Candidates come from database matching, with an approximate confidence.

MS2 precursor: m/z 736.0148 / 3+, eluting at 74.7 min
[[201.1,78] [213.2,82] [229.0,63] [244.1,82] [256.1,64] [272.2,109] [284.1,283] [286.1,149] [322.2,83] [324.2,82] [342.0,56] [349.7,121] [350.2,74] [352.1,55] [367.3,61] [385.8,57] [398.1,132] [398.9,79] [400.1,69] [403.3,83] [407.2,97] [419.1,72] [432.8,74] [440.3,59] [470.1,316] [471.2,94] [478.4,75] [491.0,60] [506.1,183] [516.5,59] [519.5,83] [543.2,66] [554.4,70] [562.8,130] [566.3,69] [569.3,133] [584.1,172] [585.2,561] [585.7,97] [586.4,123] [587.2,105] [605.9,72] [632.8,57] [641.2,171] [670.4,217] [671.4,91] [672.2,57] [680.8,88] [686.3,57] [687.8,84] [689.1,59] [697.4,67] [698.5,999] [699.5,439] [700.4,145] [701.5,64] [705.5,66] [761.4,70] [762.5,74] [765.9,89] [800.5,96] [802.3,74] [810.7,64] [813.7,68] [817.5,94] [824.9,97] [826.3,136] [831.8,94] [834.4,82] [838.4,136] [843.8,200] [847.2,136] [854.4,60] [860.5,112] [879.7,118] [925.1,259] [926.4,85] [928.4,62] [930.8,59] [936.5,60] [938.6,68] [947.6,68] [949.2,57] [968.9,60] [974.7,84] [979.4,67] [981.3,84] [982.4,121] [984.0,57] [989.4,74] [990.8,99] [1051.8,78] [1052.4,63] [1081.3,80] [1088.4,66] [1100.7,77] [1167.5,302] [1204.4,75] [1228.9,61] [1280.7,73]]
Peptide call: RDPSEIPWADLGADYVVESS
Estimated probability: 0.99
Molecular formula: C97H144N24O35
Calculated mass: 2205.0226 Da
Matched intensity: 31%
Bond coverage: 11 of 19
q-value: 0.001
Termini: one end was not made by the enzyme
Peak assignments: 322.2 = y3; 272.2 = b2; 585.2 = b5; 698.5 = b6; 349.7 = b6++; 398.1 = b7++; 981.3 = b8; 1052.4 = b9; 1167.5 = b10; 1280.7 = b11; 641.2 = b11++; 762.5 = b14++; 843.8 = b15++; 352.1 = b3-NH3; 244.1 = a2; 699.5 = b6 M+1

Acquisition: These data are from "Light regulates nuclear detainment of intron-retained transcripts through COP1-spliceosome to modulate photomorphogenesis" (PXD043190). The sample was obtained from Arabidopsis thaliana. Sample details: genotype: DCS5 overexpression (YFP tag); treatment: immunoprecipitation bait DCS5 (YFP tag). The digesting enzyme was trypsin. Peptides were fragmented with HCD and the spectra were recorded on Orbitrap Fusion. Fragment m/z values are accurate only to about 0.5.